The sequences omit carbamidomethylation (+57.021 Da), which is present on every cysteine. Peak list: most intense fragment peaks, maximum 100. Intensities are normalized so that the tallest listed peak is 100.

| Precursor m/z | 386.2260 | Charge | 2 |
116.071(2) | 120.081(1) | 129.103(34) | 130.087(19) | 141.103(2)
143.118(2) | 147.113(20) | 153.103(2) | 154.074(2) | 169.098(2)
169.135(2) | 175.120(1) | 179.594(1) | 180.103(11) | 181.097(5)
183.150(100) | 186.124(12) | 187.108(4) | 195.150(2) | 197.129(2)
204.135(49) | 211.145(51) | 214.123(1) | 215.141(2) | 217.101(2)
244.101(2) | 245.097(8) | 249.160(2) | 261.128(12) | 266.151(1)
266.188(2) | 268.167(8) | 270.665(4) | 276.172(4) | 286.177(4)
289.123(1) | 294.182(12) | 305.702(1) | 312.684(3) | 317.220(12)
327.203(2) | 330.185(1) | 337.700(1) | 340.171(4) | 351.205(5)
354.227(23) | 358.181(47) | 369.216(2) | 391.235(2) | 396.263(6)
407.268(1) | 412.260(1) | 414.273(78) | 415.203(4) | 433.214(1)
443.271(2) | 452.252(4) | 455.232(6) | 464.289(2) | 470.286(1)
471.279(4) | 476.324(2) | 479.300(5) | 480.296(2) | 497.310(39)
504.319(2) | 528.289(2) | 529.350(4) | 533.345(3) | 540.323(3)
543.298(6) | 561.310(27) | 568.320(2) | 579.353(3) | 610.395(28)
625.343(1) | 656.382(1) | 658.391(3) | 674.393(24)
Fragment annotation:
147.113  y1
204.135  y2
317.220  y3
414.273  y4
561.310  y5
674.393  y6
337.700  y6²⁺
211.145  b2
358.181  b3
455.232  b4
568.320  b5
625.343  b6
129.103  y1-H2O
130.087  y1-NH3
186.124  y2-H2O
187.108  y2-NH3
396.263  y4-H2O
497.310  y5-CH4SO
610.395  y6-CH4SO
305.702  y6-CH4SO²⁺
294.182  b3-CH4SO
340.171  b3-H2O
391.235  b4-CH4SO
504.319  b5-CH4SO
183.150  a2
330.185  a3
540.323  a5
354.227  precursor-CH4SO²⁺
217.101  int(M(+15.99)P-CO)
245.097  int(M(+15.99)P)
261.128  int(LM(+15.99))
268.167  int(PLG)
415.203  int(M(+15.99)PLG)
Candidate sequences:
1. PLM(+15.99)PLGK	0.99
Modifications: oxidation on M3 | Matched intensity: 84% | From protein: Laminin subunit gamma-2 (LAMC2, Q13753) | Residues: 299-305 | Organism: Homo sapiens | Termini: one end was not made by the enzyme | Residues the ladder does not order: none

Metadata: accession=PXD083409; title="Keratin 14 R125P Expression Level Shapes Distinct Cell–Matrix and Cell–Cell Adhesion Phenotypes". This one is from Homo sapiens. Conditions of this sample: material: integrin adhesion complexes from keratinocytes; time: 72 h culture; extract: DTBP-crosslinked integrin adhesion complex isolation, in-gel trypsin digestion. Digestion of the proteins employed trypsin. Run on Q Exactive HF.